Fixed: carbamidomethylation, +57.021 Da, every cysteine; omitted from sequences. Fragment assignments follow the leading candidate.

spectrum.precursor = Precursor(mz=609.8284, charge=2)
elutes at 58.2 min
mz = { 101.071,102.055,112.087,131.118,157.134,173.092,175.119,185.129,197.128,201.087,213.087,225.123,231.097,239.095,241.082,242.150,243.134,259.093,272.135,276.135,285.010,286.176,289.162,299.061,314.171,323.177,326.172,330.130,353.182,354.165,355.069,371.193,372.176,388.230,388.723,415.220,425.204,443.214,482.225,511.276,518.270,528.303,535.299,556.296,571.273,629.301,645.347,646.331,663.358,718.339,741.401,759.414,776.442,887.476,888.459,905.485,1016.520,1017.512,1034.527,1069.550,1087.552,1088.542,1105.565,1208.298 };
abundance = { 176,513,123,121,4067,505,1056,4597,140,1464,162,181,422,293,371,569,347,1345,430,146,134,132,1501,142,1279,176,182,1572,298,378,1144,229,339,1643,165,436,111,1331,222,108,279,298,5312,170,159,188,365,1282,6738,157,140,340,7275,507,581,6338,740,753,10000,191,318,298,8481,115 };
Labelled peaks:
y8 1034.527
y9 1105.565
y6 776.442
y5 663.358
y7 905.485
y4 535.299
b2 185.129
a2 157.134
y3 388.230
internal-AEE 330.130
y2 289.162
internal-AE 201.087
internal-EE 259.093
b4 443.214
y5-NH3 646.331
b3 314.171
y1 175.119
y8-H2O 1016.520
y7-NH3 888.459
internal-LQ 242.150
imm. E 102.055
y7-H2O 887.476
internal-AE-CO 173.092
a4 415.220
y2-NH3 272.135
internal-EE-CO 231.097
internal-EEL-H2O 354.165
internal-EE-H2O 241.082
internal-EL 243.134
y6-NH3 759.414
internal-EEL 372.176
y9-H2O 1087.552
a5 528.303
y9-NH3 1088.542
internal-ELQ-H2O 353.182
y4-NH3 518.270
internal-ELQ 371.193
internal-EL-H2O 225.123
imm. Q 101.071
b5 556.296
y6 2+ 388.723
internal-QF 276.135
a3 286.176
imm. R-NH3 112.087
b4-H2O 425.204
Interpretation: IAEELQFVNR - 99%
Mods: none
Formula: C54H87N15O17
Calculated monoisotopic mass: 1217.6404 Da
Intensity explained: 94%
Bond coverage: 9 of 9
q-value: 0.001
Protein: Nucleobindin-2 (LOC408600, A0A7M7III5)
Protein positions: 81-90
Precursor neutral mass: 1217.642 Da

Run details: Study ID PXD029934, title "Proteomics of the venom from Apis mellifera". The origin of the sample is Apis mellifera. Sample details: material: crude venom. Protease used: trypsin. Mass spectrometer: Q Exactive HF-X.